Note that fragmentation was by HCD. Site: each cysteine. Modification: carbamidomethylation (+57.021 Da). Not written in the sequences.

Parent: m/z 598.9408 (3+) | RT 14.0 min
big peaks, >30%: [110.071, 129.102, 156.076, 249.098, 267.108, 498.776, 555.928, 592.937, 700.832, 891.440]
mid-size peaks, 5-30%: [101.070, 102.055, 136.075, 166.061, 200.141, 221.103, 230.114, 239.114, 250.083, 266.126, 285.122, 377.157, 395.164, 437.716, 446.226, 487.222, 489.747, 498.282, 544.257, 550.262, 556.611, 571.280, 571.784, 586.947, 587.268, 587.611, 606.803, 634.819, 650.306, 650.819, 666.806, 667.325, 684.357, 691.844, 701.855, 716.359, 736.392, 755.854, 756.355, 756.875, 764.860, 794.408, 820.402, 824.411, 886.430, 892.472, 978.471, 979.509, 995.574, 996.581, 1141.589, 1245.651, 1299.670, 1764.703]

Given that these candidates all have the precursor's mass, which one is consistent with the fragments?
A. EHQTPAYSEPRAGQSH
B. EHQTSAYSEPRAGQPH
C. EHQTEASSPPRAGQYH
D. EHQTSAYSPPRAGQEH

D, which is EHQTSAYSPPRAGQEH. Matched fragment ions of the b and y series: 6 for A, 12 for B, 7 for C and 14 for D.

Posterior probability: 0.99
Matched peaks:
| m/z | ion |
|---|---|
| 101.070 | Q immonium |
| 102.055 | a1 |
| 110.071 | H immonium |
| 136.075 | Y immonium |
| 156.076 | y1 |
| 230.114 | internal QT |
| 239.114 | a2 |
| 249.098 | b2-H2O |
| 266.126 | internal HQ |
| 267.108 | b2 |
| 285.122 | y2 |
| 377.157 | b3-H2O |
| 395.164 | b3 |
| 437.716 | y8-NH3++ |
| 446.226 | y8++ |
| 489.747 | y9++ |
| 555.928 | y15+++ |
| 571.280 | y10++ |
| 592.937 | parent-H2O+++ |
| 606.803 | y11++ |
| 650.306 | y12++ |
| 700.832 | y13++ |
| 755.854 | b14++ |
| 756.355 | y14-NH3++ |
| 764.860 | y14++ |
| 891.440 | y8 |
| 978.471 | y9 |